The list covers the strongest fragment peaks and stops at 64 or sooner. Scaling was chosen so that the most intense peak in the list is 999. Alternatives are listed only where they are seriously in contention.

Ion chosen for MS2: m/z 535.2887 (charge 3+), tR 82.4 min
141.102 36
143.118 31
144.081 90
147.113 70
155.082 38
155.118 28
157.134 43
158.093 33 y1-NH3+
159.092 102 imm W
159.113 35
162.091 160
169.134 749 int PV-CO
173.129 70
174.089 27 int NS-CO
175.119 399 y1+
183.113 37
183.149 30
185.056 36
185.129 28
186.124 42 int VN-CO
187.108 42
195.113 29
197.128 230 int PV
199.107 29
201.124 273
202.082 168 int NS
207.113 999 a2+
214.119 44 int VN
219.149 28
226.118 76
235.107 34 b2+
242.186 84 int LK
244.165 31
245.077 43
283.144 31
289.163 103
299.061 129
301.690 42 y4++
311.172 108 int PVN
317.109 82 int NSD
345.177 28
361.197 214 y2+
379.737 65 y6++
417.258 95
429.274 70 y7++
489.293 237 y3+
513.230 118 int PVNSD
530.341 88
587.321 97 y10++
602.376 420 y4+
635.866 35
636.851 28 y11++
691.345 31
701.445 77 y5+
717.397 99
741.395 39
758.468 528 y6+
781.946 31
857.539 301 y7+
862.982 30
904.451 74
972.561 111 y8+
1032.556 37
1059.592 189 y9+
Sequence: SFPVNSDVGVLKWR, 99%
Formula: C74H114N20O20
Error: -4.7 ppm
Intensity explained: 72%
Cleavages seen: 12 of 13
Measured neutral mass: 1602.844 Da
Order taken from the database: S1-F2

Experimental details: Sample origin: Equus caballus. Plasma lysed in Na2CO3 with inhibitors, sonicated, urea/thiourea denatured, reduced (DTT), alkylated (iodoacetamide), Lys-C/trypsin digested, lipids precipitated with formic acid, desalted; processed in batches of 12; LC-MS/MS on Orbitrap (Exactive Plus / Exploris 480). Protein digestion was performed with trypsin. Fragmentation was carried out by HCD.